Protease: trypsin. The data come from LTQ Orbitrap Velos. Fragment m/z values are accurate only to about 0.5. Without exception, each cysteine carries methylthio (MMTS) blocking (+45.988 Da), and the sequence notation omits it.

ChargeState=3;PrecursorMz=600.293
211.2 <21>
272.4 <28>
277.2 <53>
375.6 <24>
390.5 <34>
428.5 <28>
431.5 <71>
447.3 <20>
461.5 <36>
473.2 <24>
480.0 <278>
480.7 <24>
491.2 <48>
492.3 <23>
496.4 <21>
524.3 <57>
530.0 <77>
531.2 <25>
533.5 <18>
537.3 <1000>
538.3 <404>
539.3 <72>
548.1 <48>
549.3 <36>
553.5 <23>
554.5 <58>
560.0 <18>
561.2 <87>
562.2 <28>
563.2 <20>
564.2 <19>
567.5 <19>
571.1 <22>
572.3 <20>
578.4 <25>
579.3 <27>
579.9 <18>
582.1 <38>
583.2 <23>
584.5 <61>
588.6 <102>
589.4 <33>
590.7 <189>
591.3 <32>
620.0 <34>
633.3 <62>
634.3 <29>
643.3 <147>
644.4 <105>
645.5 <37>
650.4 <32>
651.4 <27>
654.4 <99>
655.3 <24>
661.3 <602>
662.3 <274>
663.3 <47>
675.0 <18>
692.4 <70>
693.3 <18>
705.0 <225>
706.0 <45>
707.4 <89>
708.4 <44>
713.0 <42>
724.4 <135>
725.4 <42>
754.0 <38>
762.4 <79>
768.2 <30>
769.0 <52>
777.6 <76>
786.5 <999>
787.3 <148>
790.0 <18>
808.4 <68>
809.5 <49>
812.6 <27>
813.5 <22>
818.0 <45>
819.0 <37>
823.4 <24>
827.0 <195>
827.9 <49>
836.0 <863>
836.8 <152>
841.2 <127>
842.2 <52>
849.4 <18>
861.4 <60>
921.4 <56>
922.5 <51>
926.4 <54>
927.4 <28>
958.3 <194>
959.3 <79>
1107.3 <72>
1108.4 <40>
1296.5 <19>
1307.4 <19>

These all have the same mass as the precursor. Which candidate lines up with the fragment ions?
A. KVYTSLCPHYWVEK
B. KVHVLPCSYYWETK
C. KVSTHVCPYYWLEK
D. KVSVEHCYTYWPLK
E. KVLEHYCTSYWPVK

Pick A, KVYTSLCPHYWVEK.

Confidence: 99%
Assigned peaks:
561.2: y(4)
724.4: y(5)
861.4: y(6)
958.3: y(7)
480.0: y(7)++
1107.3: y(8)
1307.4: y(10)
654.4: y(10)++
705.0: y(11)++
786.5: y(12)++
836.0: y(13)++
579.3: b(5)
692.4: b(6)
841.2: b(7)
762.4: b(12)++
827.0: b(13)++ or y(13)-H2O++
693.3: b(6) iso1
725.4: y(5) iso1
842.2: b(7) iso1
959.3: y(7) iso1
1108.4: y(8) iso1